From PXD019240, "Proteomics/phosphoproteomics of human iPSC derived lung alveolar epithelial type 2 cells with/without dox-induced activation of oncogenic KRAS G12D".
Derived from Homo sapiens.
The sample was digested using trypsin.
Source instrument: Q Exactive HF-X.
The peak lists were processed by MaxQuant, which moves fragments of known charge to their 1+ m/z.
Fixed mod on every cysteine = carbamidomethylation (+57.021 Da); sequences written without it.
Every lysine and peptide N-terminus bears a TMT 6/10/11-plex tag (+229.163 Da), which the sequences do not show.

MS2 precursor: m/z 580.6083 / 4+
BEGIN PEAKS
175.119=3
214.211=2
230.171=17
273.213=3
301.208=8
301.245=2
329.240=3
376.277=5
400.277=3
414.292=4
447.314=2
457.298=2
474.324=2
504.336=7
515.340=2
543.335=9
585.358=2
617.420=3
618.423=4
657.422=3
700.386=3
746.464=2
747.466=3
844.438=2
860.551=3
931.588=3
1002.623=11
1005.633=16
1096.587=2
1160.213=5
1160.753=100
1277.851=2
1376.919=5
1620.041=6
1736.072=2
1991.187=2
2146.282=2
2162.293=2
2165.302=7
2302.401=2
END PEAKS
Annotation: [(175.12, "y1"), (230.17, "cleaved tag"), (301.25, "a1"), (329.24, "b1"), (400.28, "b2"), (457.30, "b3"), (585.36, "b4"), (700.39, "b5"), (844.44, "b7"), (1160.21, "parent^2"), (1277.85, "y6"), (1376.92, "y7"), (1620.04, "y10"), (1991.19, "y14")]
What it could be:
  VAGQDGSVVQFKIKR, probability 0.90
Mods: only the fixed ones
Formula: C96[13C]12H182N25[15N]3O27
Calculated monoisotopic mass: 2318.4043 Da
Stretches of unproven order: G6-S7, Q10-K14